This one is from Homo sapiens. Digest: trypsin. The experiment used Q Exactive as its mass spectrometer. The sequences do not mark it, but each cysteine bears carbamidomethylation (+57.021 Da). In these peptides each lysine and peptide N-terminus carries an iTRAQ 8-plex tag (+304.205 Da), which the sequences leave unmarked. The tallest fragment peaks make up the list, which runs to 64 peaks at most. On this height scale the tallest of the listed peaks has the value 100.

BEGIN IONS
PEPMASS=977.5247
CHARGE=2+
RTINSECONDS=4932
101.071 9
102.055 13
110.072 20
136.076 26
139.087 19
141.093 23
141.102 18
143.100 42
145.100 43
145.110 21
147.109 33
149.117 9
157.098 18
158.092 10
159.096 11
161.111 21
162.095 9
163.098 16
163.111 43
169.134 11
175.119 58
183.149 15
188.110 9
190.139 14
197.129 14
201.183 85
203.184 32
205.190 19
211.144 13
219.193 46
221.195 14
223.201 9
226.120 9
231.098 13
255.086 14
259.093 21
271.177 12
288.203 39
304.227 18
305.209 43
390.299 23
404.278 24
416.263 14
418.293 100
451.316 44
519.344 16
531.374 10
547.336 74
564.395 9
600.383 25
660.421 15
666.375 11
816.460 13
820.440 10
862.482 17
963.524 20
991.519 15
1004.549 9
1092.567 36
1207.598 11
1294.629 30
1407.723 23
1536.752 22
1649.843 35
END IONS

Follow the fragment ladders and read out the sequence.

The uncharged mass of the precursor at m/z 977.5247 (2+) is 1953.035 Da.

The y ladder begins at 19.018 (water plus a proton) and is read from the C-terminus:
y1 175.119: +156.101 = R
y2 288.203: +113.084 = L/I
y? 416.263: +128.060 = a gap, perhaps Q, or A + G
y? 600.383: +184.120 = a gap, perhaps A + L/I
y? 816.460: +216.077 = a gap, perhaps D + T, or E + S
y? 963.524: +147.064 = F
y? 1092.567: +129.043 = E
y? 1207.598: +115.031 = D
y? 1294.629: +87.031 = S
y? 1407.723: +113.094 = L/I
y? 1536.752: +129.029 = E
From the end of the y ladder to the whole peptide (MH+): 417.29 = L/I with the terminal +304.21

b series, read from the N-terminus, beginning at a proton (1.007):
b1 418.293: +417.286 = L/I with the terminal +304.21
b2 547.336: +129.043 = E
b3 660.421: +113.085 = L/I
b5 862.482: +202.061 = a gap, perhaps A + M, or D + S
b6 991.519: +129.037 = E

So far the sequence reads LELSDEF{216.077}{184.120}{128.060}LR, with masses in place of the unread parts. Read L as L or I.

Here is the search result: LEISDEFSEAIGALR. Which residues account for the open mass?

216.077 Da is SE, whose residues add up to 216.075.
184.120 Da is AI, whose residues add up to 184.121.
128.060 Da is GA, whose residues add up to 128.059.
The whole peptide comes to 1953.036 Da, against 1953.035 measured.

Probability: 0.99
Peak annotations: [(102.06, "imm(E)"), (158.09, "y1-NH3"), (175.12, "y1"), (271.18, "y2-NH3"), (288.20, "y2"), (390.30, "a1"), (416.26, "y4"), (418.29, "b1"), (519.34, "a2"), (547.34, "b2"), (600.38, "y6"), (660.42, "b3"), (816.46, "y8"), (862.48, "b5"), (963.52, "y9"), (991.52, "b6"), (1092.57, "y10"), (1207.60, "y11"), (1294.63, "y12"), (1407.72, "y13"), (1536.75, "y14")]